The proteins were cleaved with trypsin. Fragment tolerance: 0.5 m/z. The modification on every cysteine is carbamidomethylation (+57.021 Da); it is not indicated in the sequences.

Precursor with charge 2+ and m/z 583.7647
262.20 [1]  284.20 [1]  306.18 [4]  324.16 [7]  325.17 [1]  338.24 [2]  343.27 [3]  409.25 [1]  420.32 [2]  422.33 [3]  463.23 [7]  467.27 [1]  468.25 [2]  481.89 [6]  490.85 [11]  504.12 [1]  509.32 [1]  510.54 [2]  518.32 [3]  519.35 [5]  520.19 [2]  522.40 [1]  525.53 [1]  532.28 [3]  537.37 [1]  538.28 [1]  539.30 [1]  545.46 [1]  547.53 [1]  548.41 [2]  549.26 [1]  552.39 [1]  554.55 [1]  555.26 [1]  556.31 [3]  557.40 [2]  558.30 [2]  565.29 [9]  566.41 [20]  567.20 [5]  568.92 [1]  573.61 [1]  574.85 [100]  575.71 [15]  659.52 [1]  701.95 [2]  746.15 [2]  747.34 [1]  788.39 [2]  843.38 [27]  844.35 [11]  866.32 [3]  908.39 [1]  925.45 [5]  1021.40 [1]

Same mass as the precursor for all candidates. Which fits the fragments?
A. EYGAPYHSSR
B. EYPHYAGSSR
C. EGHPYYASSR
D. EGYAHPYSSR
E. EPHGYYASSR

Answer: C (EGHPYYASSR). Matching the b and y ions to the spectrum gives 6 for A, 3 for B, 9 for C, 6 for D and 6 for E.

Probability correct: 99%
Peak assignments:
746.15  y(6)
843.38  y(7)
422.33  y(7) 2+
490.85  y(8) 2+
519.35  y(9) 2+
324.16  b(3)
565.29  y(5)-H2O
306.18  b(3)-H2O
556.31  a(5)
566.41  b(5)-H2O or y(5)-NH3
574.85  p-H2O 2+
844.35  y(7) 13C